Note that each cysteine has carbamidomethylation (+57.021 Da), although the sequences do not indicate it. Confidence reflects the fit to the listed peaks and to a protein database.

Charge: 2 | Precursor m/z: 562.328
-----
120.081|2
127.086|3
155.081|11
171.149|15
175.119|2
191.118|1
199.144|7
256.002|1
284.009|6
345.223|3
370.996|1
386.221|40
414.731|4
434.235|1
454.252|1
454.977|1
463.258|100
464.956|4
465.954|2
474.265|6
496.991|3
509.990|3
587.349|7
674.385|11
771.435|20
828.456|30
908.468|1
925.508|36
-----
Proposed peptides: {"VVPGPSLEVAR": 0.99}
Matched intensity: 91% | Cleavages seen: 8 of 10 | Measured neutral mass: 1122.641 Da | Order taken from the database: V9-A10
Peak assignments:
-----
120.081|2 = n/a
127.086|3 = internal-PG-CO
155.081|11 = internal-PG
171.149|15 = a_2
175.119|2 = y_1
191.118|1 = n/a
199.144|7 = b_2
256.002|1 = n/a
284.009|6 = n/a
345.223|3 = y_3
370.996|1 = n/a
386.221|40 = y_7(2+)
414.731|4 = y_8(2+)
434.235|1 = n/a
454.252|1 = y_9-H2O(2+)
454.977|1 = n/a
463.258|100 = y_9(2+)
464.956|4 = n/a
465.954|2 = n/a
474.265|6 = y_4
496.991|3 = n/a
509.990|3 = n/a
587.349|7 = y_5
674.385|11 = y_6
771.435|20 = y_7
828.456|30 = y_8
908.468|1 = n/a
925.508|36 = y_9
-----

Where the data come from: Material from Homo sapiens was analysed. These are HCD spectra.